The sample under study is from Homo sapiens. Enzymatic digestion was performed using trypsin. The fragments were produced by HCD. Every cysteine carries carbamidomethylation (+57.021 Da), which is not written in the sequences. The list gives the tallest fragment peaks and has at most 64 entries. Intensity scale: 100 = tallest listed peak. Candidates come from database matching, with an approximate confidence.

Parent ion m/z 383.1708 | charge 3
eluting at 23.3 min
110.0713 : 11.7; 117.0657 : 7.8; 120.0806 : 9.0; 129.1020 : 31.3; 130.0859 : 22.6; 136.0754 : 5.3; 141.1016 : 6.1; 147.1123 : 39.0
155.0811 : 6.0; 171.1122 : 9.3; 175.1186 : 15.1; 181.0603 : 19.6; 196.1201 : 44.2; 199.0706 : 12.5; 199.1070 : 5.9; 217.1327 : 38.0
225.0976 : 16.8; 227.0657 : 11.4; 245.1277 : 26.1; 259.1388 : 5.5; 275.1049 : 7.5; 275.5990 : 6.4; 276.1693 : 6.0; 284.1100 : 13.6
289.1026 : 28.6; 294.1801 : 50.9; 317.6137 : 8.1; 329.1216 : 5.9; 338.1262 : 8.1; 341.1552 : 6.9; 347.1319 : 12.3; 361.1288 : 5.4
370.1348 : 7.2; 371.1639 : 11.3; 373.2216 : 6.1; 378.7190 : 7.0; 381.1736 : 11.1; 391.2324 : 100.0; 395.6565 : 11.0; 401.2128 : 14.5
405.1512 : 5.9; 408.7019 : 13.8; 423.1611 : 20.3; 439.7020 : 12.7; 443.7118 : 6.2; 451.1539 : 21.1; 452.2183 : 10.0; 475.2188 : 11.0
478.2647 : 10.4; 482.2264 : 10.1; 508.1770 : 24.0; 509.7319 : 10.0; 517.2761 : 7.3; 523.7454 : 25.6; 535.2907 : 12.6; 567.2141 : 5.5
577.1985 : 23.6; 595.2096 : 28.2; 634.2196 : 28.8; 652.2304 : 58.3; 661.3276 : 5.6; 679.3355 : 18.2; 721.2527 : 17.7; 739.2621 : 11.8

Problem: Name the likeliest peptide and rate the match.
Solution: {"EDSHGSGSPFK": "99%"}

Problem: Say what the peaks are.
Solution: 110.0713 [imm(H)], 120.0806 [imm(F)], 129.1020 [y1-H2O], 130.0859 [y1-NH3], 147.1123 [y1], 196.1201 [y3^2+], 217.1327 [internal PF-CO], 225.0976 [internal SH], 227.0657 [b2-H2O], 245.1277 [internal PF], 259.1388 [y5-H2O^2+], 276.1693 [y2-H2O], 294.1801 [y2], 370.1348 [b8-H2O^2+], 373.2216 [y3-H2O], 391.2324 [y3], 408.7019 [y8^2+], 451.1539 [b4-H2O], 452.2183 [y9^2+], 478.2647 [y4], 508.1770 [b5-H2O], 509.7319 [y10^2+], 517.2761 [y5-H2O], 535.2907 [y5], 595.2096 [b6-H2O], 652.2304 [b7-H2O], 661.3276 [y7-H2O], 679.3355 [y7], 739.2621 [b8-H2O]

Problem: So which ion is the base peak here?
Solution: Identity of m/z 391.2324: y3 - the last 3 residues (PFK), charge 1+.

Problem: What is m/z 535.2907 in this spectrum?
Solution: You are looking at y5 at m/z 535.2907, which corresponds to the last 5 residues (GSPFK), charge 1+.

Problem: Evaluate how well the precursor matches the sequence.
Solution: The computed m/z is 383.1720; the error is therefore -3.1 ppm.

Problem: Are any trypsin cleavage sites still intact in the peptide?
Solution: Missed sites: 0.